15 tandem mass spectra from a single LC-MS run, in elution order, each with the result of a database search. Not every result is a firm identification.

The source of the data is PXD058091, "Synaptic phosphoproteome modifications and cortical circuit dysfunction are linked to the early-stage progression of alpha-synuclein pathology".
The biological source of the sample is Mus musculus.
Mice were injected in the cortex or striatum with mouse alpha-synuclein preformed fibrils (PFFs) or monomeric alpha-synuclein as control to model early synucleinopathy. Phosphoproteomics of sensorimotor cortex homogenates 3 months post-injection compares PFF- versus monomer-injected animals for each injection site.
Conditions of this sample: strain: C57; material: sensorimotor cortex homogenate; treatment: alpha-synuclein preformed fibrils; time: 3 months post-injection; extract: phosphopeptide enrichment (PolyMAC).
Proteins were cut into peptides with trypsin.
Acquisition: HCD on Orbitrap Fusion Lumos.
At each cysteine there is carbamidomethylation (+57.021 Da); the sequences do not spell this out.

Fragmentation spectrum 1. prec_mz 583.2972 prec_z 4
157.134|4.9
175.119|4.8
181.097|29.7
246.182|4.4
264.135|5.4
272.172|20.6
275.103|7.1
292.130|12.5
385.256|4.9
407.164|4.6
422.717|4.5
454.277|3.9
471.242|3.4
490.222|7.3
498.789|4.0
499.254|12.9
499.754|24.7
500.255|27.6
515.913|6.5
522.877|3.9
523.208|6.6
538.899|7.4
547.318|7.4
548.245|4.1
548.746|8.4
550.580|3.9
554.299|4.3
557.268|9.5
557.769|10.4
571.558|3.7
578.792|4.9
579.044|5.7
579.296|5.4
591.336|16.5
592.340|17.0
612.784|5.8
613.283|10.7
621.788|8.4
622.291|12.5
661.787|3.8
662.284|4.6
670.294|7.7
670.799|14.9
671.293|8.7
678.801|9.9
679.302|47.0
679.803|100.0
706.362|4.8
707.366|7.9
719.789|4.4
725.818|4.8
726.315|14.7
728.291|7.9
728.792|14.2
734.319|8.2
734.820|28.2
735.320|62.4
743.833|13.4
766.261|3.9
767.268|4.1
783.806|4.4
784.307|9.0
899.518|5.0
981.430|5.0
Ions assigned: 246.182 y2+ +VK; 899.518 y8+; 498.789 y9++ +P; 547.318 y10++ +P; 622.291 y11-NH3++; 578.792 parent-H2O++++; 579.044 parent-NH3++++; 579.296 parent-NH3++++ M+1
Ranked matches:
1. EADSKPVSQKS(ph)PPPAEKVEVK 40%
2. EADSKPVS(ph)QKSPPPAEKVEVK 10%
3. EADS(ph)KPVSQKSPPPAEKVEVK 10%

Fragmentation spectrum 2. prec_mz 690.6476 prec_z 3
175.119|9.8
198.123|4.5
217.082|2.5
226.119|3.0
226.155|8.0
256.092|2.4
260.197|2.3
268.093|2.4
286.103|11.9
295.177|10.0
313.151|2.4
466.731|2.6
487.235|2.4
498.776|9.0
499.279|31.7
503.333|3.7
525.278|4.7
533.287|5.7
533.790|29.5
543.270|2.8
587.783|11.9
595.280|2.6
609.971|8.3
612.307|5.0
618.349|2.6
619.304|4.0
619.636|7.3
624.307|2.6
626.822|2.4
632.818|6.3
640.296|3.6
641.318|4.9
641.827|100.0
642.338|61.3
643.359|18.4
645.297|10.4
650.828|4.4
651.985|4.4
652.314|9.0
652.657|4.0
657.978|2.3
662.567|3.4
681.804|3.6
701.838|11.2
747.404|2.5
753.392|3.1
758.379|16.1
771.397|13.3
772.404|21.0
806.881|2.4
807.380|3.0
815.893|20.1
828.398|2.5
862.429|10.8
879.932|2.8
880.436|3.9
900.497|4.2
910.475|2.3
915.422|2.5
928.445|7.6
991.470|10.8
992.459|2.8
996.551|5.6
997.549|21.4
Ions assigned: 175.119 y1+ +R; 466.731 y7++; 587.783 y9++ +NQ; 645.297 y10++ +D; 701.838 y11++ +L; 758.379 y12++ +L; 815.893 y13++ +D; 879.932 y14++ +K; 828.398 y6-NH3+; 915.422 y7-NH3+; 806.881 y13-H2O++; 807.380 y13-NH3++; 880.436 y14++ M+1
Ranked matches:
1. GSS(ph)KDLLDNQSQEEQRR 50%
2. GS(ph)SKDLLDNQSQEEQRR 45%

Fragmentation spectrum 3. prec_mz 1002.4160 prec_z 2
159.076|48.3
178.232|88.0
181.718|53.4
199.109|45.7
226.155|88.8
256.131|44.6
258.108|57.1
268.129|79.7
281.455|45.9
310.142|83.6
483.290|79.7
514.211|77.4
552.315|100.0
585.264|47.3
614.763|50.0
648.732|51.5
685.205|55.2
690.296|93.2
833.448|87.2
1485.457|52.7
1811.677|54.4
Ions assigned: 690.296 y7+; 226.155 b2+ +KP; 483.290 b5+ +ASV; 159.076 y2-H2O+; 552.315 b6-H3PO4+; 256.131 int. PAS; 258.108 int. GEA; 514.211 int. PTEGE
Ranked matches:
1. KPASVS(ph)PTT(ph)PTSPTEGEAS 30%
2. KPASVS(ph)PTTPTS(ph)PTEGEAS 10%
3. KPASVSPTT(ph)PTS(ph)PTEGEAS 5%

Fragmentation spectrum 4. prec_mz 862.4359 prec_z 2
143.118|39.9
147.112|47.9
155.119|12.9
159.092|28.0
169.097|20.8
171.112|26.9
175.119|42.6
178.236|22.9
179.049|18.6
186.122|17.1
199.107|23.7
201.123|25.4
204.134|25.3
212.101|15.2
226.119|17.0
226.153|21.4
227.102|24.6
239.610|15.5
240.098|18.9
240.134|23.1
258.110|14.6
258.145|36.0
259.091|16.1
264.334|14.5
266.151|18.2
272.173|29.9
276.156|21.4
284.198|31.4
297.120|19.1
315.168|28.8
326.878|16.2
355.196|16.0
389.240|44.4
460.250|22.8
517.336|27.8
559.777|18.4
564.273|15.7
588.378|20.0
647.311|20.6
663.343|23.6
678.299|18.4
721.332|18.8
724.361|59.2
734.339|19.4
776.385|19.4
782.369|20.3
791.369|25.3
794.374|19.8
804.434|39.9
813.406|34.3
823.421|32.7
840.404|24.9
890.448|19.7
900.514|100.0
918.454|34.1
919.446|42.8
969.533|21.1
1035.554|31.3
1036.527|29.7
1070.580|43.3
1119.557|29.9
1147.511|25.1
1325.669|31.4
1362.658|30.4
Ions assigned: 147.112 y1+ +K; 276.156 y2+ +E; 389.240 y3+ +L; 517.336 y4+ +K; 588.378 y5+ +A; 900.514 y8+ +PTN; 171.112 b2+ +GL; 284.198 b3+ +L; 258.145 y2-H2O+; 969.533 y9-H3PO4+; 1070.580 y10-H3PO4+; 823.421 b9-H3PO4+; 143.118 a2+
Ranked matches:
1. GLLSGQTS(ph)PTNAKLEK 95%
Chemical formula: C70H123N20O28P; Intensity explained: 29%

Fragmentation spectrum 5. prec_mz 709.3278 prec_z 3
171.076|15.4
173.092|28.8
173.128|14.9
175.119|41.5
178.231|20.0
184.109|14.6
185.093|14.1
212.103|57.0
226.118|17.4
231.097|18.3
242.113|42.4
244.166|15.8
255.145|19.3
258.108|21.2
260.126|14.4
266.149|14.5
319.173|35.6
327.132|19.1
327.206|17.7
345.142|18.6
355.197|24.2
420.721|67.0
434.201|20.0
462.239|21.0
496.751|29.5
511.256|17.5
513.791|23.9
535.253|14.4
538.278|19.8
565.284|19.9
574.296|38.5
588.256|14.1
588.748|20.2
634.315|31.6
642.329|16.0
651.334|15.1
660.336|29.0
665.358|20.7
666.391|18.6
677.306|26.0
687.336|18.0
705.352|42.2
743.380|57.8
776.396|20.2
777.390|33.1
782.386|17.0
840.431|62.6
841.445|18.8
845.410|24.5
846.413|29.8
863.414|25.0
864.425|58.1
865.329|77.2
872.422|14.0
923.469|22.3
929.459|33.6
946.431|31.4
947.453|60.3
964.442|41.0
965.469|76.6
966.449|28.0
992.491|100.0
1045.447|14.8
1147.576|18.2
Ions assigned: 175.119 y1+ +R; 743.380 y6+; 840.431 y7+ +P; 420.721 y7++; 345.142 b4+; 923.469 y8-H3PO4+; 462.239 y8-H3PO4++; 212.103 b3-H2O+; 327.132 b4-H2O+; 511.256 b6-H2O+
Ranked matches:
1. AGTDALLSTSTST(ph)PPQQNTR 75%

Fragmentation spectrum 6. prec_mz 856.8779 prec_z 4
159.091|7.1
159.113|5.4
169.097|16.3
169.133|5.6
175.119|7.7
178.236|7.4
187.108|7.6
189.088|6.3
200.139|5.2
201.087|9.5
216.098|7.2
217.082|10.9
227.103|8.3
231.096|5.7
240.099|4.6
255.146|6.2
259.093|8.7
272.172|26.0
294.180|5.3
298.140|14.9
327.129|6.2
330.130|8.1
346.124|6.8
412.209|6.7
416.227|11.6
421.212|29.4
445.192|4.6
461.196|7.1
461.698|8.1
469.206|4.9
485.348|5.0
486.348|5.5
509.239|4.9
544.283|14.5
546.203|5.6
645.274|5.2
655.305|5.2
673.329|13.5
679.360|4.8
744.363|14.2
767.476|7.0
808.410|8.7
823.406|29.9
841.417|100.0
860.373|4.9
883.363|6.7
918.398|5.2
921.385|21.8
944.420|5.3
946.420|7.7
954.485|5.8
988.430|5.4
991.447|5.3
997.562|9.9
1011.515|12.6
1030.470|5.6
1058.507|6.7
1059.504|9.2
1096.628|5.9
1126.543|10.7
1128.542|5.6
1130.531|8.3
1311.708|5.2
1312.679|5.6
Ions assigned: 175.119 y1+ +R; 272.172 y2+ +P; 416.227 y4+ +GS; 544.283 y5+ +Q; 673.329 y6+ +E; 744.363 y7+ +A; 841.417 y8+ +P; 421.212 y8++; 954.485 y9+ +L; 1011.515 y10+ +G; 187.108 b2+ +VS; 445.192 b4+ +EE; 645.274 b6+ +AE; 860.373 b8+ +SQ; 988.430 b9+ +Q; 255.146 y2-NH3+; 655.305 y6-H2O+; 823.406 y8-H2O+; 412.209 y8-H2O++; 169.097 b2-H2O+; 298.140 b3-H2O+; 159.113 a2+; 189.088 int. SE-CO; 201.087 int. EA; 216.098 int. SQ; 217.082 int. SE; 231.096 int. EE-CO; 259.093 int. EE; 330.130 int. EEA; 346.124 int. SEE; 159.091 W immonium
Ranked matches:
1. VSEEAESQQWDTS(ph)KGDQVSQNGLPAEQGSPR 40%
2. VSEEAESQQWDTSKGDQVS(ph)QNGLPAEQGSPR 30%
3. VSEEAESQQWDT(ph)SKGDQVSQNGLPAEQGSPR 25%

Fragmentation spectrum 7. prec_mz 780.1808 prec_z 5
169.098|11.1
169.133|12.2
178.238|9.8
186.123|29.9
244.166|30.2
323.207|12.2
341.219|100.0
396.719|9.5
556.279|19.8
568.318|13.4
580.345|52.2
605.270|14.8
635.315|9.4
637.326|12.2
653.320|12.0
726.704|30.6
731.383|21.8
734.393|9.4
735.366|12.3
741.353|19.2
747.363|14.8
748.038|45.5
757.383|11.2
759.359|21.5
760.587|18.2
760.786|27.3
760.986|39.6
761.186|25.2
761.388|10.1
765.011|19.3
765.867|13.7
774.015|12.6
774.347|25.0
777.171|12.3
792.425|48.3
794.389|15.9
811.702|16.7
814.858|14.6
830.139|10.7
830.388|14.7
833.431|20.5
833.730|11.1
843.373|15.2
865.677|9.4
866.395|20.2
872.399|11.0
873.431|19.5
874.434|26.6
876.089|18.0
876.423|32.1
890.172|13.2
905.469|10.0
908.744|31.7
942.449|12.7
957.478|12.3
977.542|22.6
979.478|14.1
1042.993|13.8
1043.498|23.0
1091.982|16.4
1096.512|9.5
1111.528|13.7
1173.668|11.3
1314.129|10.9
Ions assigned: 244.166 y2+ +PK; 341.219 y3+ +P; 580.345 y6+ +PAA; 792.425 y8+ +PD; 396.719 y8++; 977.542 y10+ +GK; 1173.668 y12+ +PV; 605.270 b10++; 814.858 b14++; 843.373 b15++ +G; 1091.982 b20++; 774.015 b21+++ +H; 811.702 b22+++ +I; 908.744 b24+++ +YQ; 323.207 y3-H2O+; 556.279 b10-H3PO4++; 765.867 b14-H3PO4++; 794.389 b15-H3PO4++; 1042.993 b20-H3PO4++; 760.587 parent-H3PO4^5; 760.786 parent-H3PO4^5 M+1; 760.986 parent-H3PO4^5 M+2; 761.186 parent-H3PO4^5 M+3; 774.347 b21+++ M+1; 1043.498 b20-H3PO4++ M+1
Ranked matches:
1. LSRGS(ph)IDREDGSFQGPTGNQHIYQPVGKPDPAAPPK 45%
2. LS(ph)RGSIDREDGSFQGPTGNQHIYQPVGKPDPAAPPK 45%

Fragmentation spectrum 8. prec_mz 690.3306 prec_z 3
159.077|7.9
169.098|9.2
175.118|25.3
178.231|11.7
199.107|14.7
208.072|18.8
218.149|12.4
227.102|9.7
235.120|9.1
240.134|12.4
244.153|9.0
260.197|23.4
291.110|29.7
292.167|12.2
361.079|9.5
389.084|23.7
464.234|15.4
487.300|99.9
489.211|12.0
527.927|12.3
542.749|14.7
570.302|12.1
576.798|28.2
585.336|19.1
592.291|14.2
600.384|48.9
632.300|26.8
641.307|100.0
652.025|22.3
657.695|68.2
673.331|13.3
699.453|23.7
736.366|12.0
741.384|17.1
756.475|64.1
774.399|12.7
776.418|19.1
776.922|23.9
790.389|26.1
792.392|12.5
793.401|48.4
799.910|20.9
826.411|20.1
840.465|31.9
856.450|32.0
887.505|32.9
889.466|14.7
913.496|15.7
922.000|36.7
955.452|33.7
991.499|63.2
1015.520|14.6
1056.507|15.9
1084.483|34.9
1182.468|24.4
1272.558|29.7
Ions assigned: 175.118 y1+ +R; 487.300 y4+ +PSK; 244.153 y4++; 600.384 y5+ +I; 699.453 y6+ +V; 756.475 y7+ +G; 887.505 y8+ +M; 585.336 b5+; 1182.468 b10+; 826.411 b8-H3PO4+; 955.452 b9-H3PO4+; 1084.483 b10-H3PO4+; 542.749 b10-H3PO4++; 1272.558 b12-H3PO4+
Ranked matches:
1. RVTLDGDS(ph)EEMGVIPSKR 95%
Chemical formula: C82H142N25O33PS; Intensity explained: 34%

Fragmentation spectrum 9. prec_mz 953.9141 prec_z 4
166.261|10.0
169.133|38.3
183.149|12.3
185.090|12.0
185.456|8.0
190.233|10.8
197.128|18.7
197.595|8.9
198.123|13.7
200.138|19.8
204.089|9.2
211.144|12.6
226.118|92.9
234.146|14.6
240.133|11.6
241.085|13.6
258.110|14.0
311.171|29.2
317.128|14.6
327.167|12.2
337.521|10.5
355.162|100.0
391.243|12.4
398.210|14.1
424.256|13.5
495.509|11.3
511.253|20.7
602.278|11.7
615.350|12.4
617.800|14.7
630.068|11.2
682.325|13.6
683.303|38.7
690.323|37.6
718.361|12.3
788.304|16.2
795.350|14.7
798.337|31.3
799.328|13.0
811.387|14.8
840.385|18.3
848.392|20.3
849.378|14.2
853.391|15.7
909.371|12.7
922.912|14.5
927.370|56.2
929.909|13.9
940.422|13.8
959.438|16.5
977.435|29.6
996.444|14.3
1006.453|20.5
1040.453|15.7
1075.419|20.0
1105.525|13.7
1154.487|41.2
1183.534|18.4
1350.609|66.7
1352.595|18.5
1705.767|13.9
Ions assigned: 234.146 y2+ +SK; 511.253 y4+ +NY; 683.303 y6+ +GD; 798.337 y7+ +D; 927.370 y8+ +E; 1040.453 y9+ +I; 1154.487 y10+ +N; 1350.609 y12+ +PV; 788.304 b6+; 1075.419 b9+ +GTE; 909.371 y8-H2O+; 795.350 y14-H2O++; 690.323 b6-H3PO4+; 848.392 b8-H3PO4+; 977.435 b9-H3PO4+; 1105.525 b10-H3PO4+; 617.800 b11-H3PO4++; 940.422 b17-H3PO4++; 391.243 a3+; 311.171 int. PVN; 317.128 int. MQG; 355.162 int. PQE; 424.256 int. PVNI
Ranked matches:
1. RYVS(ph)SDGTEKEEVTMQGMPQEPVNIEDGDNYSK 55%
2. RYVSS(ph)DGTEKEEVTMQGMPQEPVNIEDGDNYSK 35%

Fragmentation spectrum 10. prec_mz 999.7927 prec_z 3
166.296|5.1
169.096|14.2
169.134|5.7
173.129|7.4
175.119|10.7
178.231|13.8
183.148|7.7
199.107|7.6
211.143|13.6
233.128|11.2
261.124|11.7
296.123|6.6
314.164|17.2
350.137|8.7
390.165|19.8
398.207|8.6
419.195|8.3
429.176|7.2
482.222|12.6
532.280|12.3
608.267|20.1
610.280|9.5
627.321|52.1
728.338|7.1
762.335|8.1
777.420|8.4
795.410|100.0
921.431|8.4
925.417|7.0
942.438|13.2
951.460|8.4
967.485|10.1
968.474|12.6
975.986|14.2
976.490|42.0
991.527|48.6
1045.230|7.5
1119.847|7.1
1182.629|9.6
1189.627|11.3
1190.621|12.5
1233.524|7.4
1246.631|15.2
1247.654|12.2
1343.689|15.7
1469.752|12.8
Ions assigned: 175.119 y1+ +R; 627.321 y7+; 314.164 y7++; 795.410 y9+ +PA; 398.207 y9++; 991.527 y11+ +PV; 1189.627 y13+ +PT; 1343.689 y15+ +PG; 350.137 b3+ +EGY; 1469.752 y17-H3PO4+; 975.986 y22-H3PO4++; 429.176 b4-H2O+; 169.096 int. PA; 183.148 int. PL-CO; 199.107 int. PT; 211.143 int. PL; 233.128 int. YP-CO; 261.124 int. YP; 390.165 int. PYE; 482.222 int. PPATD; 1190.621 y13+ M+1
Ranked matches:
1. EGYPLPYEPPATDGS(ph)PGPTPVPAPGPGSGR 85%
Chemical formula: C131H194N33O46P; Intensity explained: 60%

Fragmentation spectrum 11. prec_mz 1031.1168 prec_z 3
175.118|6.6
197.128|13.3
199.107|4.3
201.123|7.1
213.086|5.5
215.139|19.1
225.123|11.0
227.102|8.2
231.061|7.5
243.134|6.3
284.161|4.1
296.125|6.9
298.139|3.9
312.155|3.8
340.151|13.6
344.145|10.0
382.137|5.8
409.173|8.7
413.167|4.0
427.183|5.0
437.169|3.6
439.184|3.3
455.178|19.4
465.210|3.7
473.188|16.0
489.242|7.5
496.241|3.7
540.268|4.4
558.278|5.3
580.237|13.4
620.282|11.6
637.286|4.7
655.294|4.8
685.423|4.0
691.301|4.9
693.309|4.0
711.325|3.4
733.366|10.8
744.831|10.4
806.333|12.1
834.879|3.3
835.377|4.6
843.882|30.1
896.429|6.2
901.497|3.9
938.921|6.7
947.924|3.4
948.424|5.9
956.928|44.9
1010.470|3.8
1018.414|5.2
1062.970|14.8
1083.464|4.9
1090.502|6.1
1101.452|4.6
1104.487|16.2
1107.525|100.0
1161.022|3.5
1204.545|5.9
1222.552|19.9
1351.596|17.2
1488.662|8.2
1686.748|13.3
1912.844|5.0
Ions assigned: 175.118 y1+ +R; 489.242 y4+ +ANE; 620.282 y5+ +M; 733.366 y6+ +L; 896.429 y7+ +Y; 1010.470 y8+ +N; 1107.525 y9+ +P; 1222.552 y10+ +D; 1351.596 y11+ +E; 1488.662 y12+ +H; 744.831 y12++; 1686.748 y14+ +PT; 843.882 y14++; 1912.844 y16+ +PE; 956.928 y16++; 1062.970 y18++ +PD; 243.134 b2+ +EL; 473.188 b4+ +DD; 1090.502 y9-NH3+; 1204.545 y10-H2O+; 834.879 y14-H2O++; 947.924 y16-H2O++; 948.424 y16-NH3++; 1104.487 y19-H3PO4++; 1161.022 y20-H3PO4++; 225.123 b2-H2O+; 340.151 b3-H2O+; 455.178 b4-H2O+; 655.294 b6-H2O+; 215.139 a2+; 199.107 int. PT; 201.123 int. IS; 213.086 int. PD; 227.102 int. PE; 231.061 int. DD; 344.145 int. LDD; 382.137 int. SLT(ph); 439.184 int. PDPE; 465.210 int. EPTH; 580.237 int. PTHED; 637.286 int. PDPEPT; 691.301 int. PEPTHE; 835.377 y14-H2O++ M+1
Ranked matches:
1. ELDDISLT(ph)PDPEPTHEDPNYLMANER 99%
Chemical formula: C128H196N33O52PS; Intensity explained: 82%

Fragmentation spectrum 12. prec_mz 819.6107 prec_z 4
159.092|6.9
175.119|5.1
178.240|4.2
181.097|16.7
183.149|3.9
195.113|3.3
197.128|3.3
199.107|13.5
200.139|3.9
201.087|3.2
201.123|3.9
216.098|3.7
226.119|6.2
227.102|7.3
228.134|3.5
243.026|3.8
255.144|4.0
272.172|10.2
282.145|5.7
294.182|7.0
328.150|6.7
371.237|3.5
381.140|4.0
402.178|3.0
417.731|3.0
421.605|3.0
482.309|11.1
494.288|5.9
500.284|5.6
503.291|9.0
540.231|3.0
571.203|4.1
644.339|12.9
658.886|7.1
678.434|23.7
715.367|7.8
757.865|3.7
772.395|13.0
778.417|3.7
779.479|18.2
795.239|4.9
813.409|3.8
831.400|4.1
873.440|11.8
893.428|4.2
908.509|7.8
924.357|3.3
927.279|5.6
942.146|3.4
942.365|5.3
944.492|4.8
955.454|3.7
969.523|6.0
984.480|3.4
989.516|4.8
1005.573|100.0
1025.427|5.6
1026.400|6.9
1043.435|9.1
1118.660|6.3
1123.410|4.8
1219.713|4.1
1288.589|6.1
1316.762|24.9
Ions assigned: 175.119 y1+ +R; 272.172 y2+ +P; 371.237 y3+ +V; 500.284 y4+ +E; 644.339 y6+ +GS; 715.367 y7+ +A; 772.395 y8+ +G; 873.440 y9+ +T; 944.492 y10+ +A; 216.098 b3+ +SGA; 402.178 b4+ +W; 255.144 y2-NH3+; 159.092 W immonium
Ranked matches:
1. SGAWFFGS(ph)GPQQPSQDGTLSDTATGAGSEVPR 25%
2. SGAWFFGSGPQQPSQDGTLS(ph)DTATGAGSEVPR 20%
3. SGAWFFGSGPQQPS(ph)QDGTLSDTATGAGSEVPR 20%
4. SGAWFFGSGPQQPSQDGT(ph)LSDTATGAGSEVPR 15%

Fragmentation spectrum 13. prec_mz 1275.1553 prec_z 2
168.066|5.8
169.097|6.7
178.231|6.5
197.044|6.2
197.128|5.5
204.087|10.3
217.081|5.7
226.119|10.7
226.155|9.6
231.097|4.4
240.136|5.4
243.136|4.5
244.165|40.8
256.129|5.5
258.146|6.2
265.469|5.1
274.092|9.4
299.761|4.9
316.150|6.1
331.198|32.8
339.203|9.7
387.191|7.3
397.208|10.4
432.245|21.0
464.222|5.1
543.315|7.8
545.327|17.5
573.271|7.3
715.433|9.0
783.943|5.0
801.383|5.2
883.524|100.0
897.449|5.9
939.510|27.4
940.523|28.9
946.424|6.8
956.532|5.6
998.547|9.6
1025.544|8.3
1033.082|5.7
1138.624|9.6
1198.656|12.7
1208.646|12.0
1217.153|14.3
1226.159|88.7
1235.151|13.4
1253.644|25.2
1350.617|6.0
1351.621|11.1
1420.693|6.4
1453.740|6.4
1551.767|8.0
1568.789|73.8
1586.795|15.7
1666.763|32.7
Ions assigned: 244.165 y2+ +PK; 331.198 y3+ +S; 432.245 y4+ +T; 545.327 y5+ +L; 715.433 y7+ +GL; 883.524 y9+ +PA; 998.547 y10+ +D; 1198.656 y12+ +SL; 258.146 b3+ +AVS; 387.191 b4+ +E; 956.532 b9+; 1351.621 b12+ +S(ph)LD; 1551.767 b14+ +SL; 1666.763 b15+ +D; 226.155 y2-H2O+; 1033.082 y20-H3PO4++; 240.136 b3-H2O+; 1025.544 b10-H3PO4+; 1138.624 b11-H3PO4+; 1253.644 b12-H3PO4+; 1453.740 b14-H3PO4+; 1568.789 b15-H3PO4+; 897.449 b18-H3PO4++; 1226.159 parent-H3PO4++; 169.097 int. PA; 217.081 int. SE; 226.119 int. PAG; 316.150 int. VSE; 339.203 int. PAGL; 397.208 int. LDPA
Ranked matches:
1. AVSEVSINRS(ph)LDSLDPAGLLTSPK 70%
2. AVSEVS(ph)INRSLDSLDPAGLLTSPK 25%

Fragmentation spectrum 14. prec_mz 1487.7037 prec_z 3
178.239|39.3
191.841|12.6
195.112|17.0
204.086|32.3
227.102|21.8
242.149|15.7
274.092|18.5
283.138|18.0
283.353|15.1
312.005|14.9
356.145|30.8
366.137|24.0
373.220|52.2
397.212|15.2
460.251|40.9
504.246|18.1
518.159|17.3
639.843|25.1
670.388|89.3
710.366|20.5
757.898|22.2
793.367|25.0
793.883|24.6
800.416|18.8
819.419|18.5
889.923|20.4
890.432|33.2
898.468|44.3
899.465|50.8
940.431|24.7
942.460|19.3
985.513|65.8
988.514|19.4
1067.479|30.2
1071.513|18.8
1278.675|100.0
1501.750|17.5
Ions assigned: 373.220 y3+ +PTR; 460.251 y4+ +S; 670.388 y6+ +PL; 898.468 y8+ +PM; 985.513 y9+ +S; 1278.675 y12+ +PPV; 639.843 y12++; 242.149 b2+ +QL; 397.212 b4-NH3+; 942.460 b17-NH3++; 195.112 int. PP; 227.102 int. PE; 356.145 int. PEE; 899.465 y8+ M+1
Ranked matches:
1. QLTACPELPHNVQEILGLAQPEEPSS(ph)PS(ph)PPVSPMPLSPTR 35%
2. QLTACPELPHNVQEILGLAQPEEPS(ph)S(ph)PSPPVSPMPLSPTR 10%
3. QLTACPELPHNVQEILGLAQPEEPS(ph)SPS(ph)PPVSPMPLSPTR 10%

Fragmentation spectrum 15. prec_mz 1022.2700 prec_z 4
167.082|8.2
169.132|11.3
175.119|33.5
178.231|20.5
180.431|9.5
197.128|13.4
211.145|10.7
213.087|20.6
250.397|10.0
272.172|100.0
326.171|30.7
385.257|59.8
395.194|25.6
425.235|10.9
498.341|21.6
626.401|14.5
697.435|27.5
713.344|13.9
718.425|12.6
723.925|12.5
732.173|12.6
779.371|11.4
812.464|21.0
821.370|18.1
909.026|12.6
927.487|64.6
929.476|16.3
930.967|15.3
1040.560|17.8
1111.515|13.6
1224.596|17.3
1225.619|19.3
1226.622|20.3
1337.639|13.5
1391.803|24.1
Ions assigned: 175.119 y1+ +R; 272.172 y2+ +P; 385.257 y3+ +L; 498.341 y4+ +I; 626.401 y5+ +Q; 697.435 y6+ +A; 812.464 y7+ +D; 927.487 y8+ +D; 1040.560 y9+ +I; 718.425 b7+; 1391.803 b13+; 169.132 int. PV-CO; 197.128 int. PV; 211.145 int. LP; 213.087 int. PD; 326.171 int. LPD
Ranked matches:
1. SAPVLIHTSKPFLPDIVLT(ph)PLSDELS(ph)DIDDAQILPR 45%
2. SAPVLIHTSKPFLPDIVLT(ph)PLS(ph)DELSDIDDAQILPR 25%
3. SAPVLIHTSKPFLPDIVLTPLS(ph)DELS(ph)DIDDAQILPR 10%